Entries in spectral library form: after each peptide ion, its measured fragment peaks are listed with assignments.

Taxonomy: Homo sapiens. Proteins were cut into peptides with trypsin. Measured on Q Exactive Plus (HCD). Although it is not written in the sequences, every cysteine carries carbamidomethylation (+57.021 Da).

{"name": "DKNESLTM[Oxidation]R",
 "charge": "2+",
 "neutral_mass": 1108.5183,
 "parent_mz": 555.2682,
 "msms": [[102.055, 3, "imm. E"], [112.087, 4, "imm. R-NH3"], [115.087, 3], [129.102, 60], [130.087, 4], [136.076, 4], [147.113, 8], [155.117, 3], [158.092, 5, "y1-NH3"], [175.119, 23, "y1"], [184.108, 5], [198.123, 5], [199.107, 3], [208.108, 5], [209.092, 15], [226.118, 31, "b2-H2O"], [227.102, 3, "b2-NH3"], [240.133, 3], [243.144, 3], [244.129, 13, "b2"], [245.075, 3], [254.114, 4], [272.171, 8], [288.202, 3], [338.182, 4], [340.160, 3, "b3-H2O"], [341.145, 5, "b3-NH3"], [358.172, 7, "b3"], [359.205, 4, "y3-CH4SO"], [367.701, 4], [423.202, 6, "y3"], [465.752, 3, "y8-CH4SO++"], [471.238, 8], [472.290, 5, "y4-CH4SO"], [473.239, 3], [486.249, 4], [497.754, 4, "y8++"], [503.238, 6], [505.758, 6], [506.266, 4], [514.259, 4], [514.748, 22], [523.259, 100], [536.286, 4, "y4"], [544.236, 4], [546.252, 4], [546.750, 7, "precursor-NH3++"], [559.319, 20, "y5-CH4SO"], [623.318, 15, "y5"], [631.320, 3], [637.346, 5], [675.270, 5], [688.362, 23, "y6-CH4SO"], [690.326, 3], [734.386, 5], [752.361, 14, "y6"], [758.305, 5], [760.359, 3], [785.381, 6], [802.404, 52, "y7-CH4SO"], [804.401, 3], [843.401, 4], [866.404, 24, "y7"], [889.406, 4]]}
Confidence: 99%

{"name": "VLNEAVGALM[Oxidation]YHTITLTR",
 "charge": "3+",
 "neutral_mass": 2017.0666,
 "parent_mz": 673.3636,
 "msms": [[101.071, 12], [102.055, 10, "imm. E"], [110.071, 37, "imm. H"], [120.081, 29], [129.102, 21], [130.065, 18], [132.081, 8], [136.076, 25, "imm. Y"], [143.118, 11, "int AV-CO"], [147.112, 10], [159.091, 62], [171.113, 7, "int AV"], [175.119, 27, "y1"], [183.148, 7], [185.165, 100, "a2"], [199.180, 7], [201.085, 8, "int EA"], [213.159, 45, "b2"], [216.097, 22, "int NE-CO"], [226.082, 16, "int NE-H2O"], [228.134, 35, "int LN"], [242.150, 12, "int GAL"], [244.092, 61, "int NE"], [258.162, 8], [266.124, 7], [276.166, 9, "y2"], [297.118, 11, "int NEA-H2O"], [298.101, 8], [315.129, 54, "int NEA"], [327.203, 18, "b3"], [357.177, 11, "int LNE"], [383.193, 10], [389.250, 7, "y3"], [397.172, 7], [400.228, 7], [411.183, 10], [414.196, 13, "int NEAV"], [428.206, 9], [490.298, 28, "y4"], [544.299, 9, "y9-CH4SO++"], [570.300, 11], [576.297, 15, "y9++"], [600.843, 10, "y10-CH4SO++"], [603.383, 17, "y5"], [632.840, 15, "y10++"], [636.360, 7, "y11-CH4SO++"], [638.287, 12], [664.869, 39, "y12-CH4SO++"], [668.356, 11, "y11++"], [696.868, 47, "y12++"], [704.429, 43, "y6"], [714.403, 21, "y13-CH4SO++"], [746.404, 26, "y13++"], [749.922, 14, "y14-CH4SO++"], [781.921, 17, "y14++"], [841.489, 49, "y7"], [848.423, 11], [903.451, 7], [1004.551, 39, "y8"], [1087.591, 30, "y9-CH4SO"], [1151.584, 12, "y9"], [1200.676, 12, "y10-CH4SO"], [1328.730, 15, "y12-CH4SO"], [1392.733, 12, "y12"]]}
Confidence: 99%

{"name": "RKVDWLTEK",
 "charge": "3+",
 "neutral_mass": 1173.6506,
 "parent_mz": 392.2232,
 "msms": [[102.055, 18, "imm. E"], [110.071, 14], [120.067, 15], [120.081, 100], [129.102, 78, "y1-H2O"], [130.065, 33], [130.086, 54, "y1-NH3"], [136.076, 11], [141.102, 7], [147.113, 60, "y1"], [149.023, 14], [159.091, 30, "imm. W"], [170.060, 9], [175.119, 9], [178.641, 8], [183.634, 8, "b3-H2O++"], [191.118, 39], [197.128, 8], [201.123, 7], [203.102, 7], [212.103, 10], [218.150, 20], [219.113, 15], [227.150, 7], [231.097, 7], [233.165, 38], [240.134, 6], [250.152, 8, "b4++"], [258.144, 16, "y2-H2O"], [261.159, 12], [262.606, 7], [272.174, 9], [276.155, 11, "y2"], [284.184, 11], [285.204, 8, "b2"], [296.093, 16], [317.219, 10], [320.680, 8], [329.195, 28], [334.196, 8], [349.162, 12], [351.176, 6], [374.210, 11], [377.200, 28, "y3"], [382.724, 77], [384.273, 7, "b3"], [385.737, 21], [416.286, 9], [418.242, 23], [448.230, 14], [490.286, 14, "y4"], [499.299, 27, "b4"], [519.262, 9], [524.203, 9], [535.173, 15], [547.298, 15], [552.199, 51], [553.344, 20], [618.336, 17], [637.287, 7], [665.284, 7], [667.388, 21], [685.378, 10, "b5"], [764.440, 39]]}
Confidence: 99%

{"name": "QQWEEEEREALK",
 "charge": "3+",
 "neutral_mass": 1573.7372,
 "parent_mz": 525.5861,
 "msms": [[101.071, 5, "a1"], [102.055, 8, "imm. E"], [110.071, 100], [120.081, 11], [129.066, 11], [129.102, 44, "y1-H2O"], [130.065, 5], [130.086, 21, "y1-NH3"], [136.076, 5], [147.113, 25, "y1"], [158.092, 4], [159.091, 22, "imm. W"], [166.097, 6], [170.060, 5], [175.119, 15], [185.091, 4], [186.124, 4], [195.090, 6], [197.128, 4], [211.119, 7], [212.103, 4], [215.139, 5], [216.100, 3], [239.114, 24, "b2-H2O"], [240.097, 6, "b2-NH3"], [249.091, 5], [252.171, 5], [257.161, 4], [258.145, 10], [260.196, 5, "y2"], [275.170, 3], [277.084, 4], [305.161, 4], [322.187, 27], [373.217, 3, "y6++"], [451.229, 4], [457.236, 4], [493.759, 6], [494.250, 4], [502.257, 7, "y8++"], [503.284, 4], [507.745, 4], [516.256, 29], [519.582, 10, "precursor-H2O+++"], [550.301, 4], [557.772, 7, "y9-H2O++"], [566.776, 8, "y9++"], [613.754, 5, "b9-H2O++"], [616.369, 5, "y5"], [648.334, 3], [649.273, 11, "b10-H2O++"], [659.816, 8, "y10++"], [687.401, 5], [697.370, 9], [706.319, 3, "b11-NH3++"], [710.326, 5], [715.325, 4, "y11-NH3++"], [774.436, 12], [794.385, 4], [811.409, 30], [912.457, 35], [922.441, 17], [1003.500, 4, "y8"], [1029.451, 4]]}
Confidence: 99%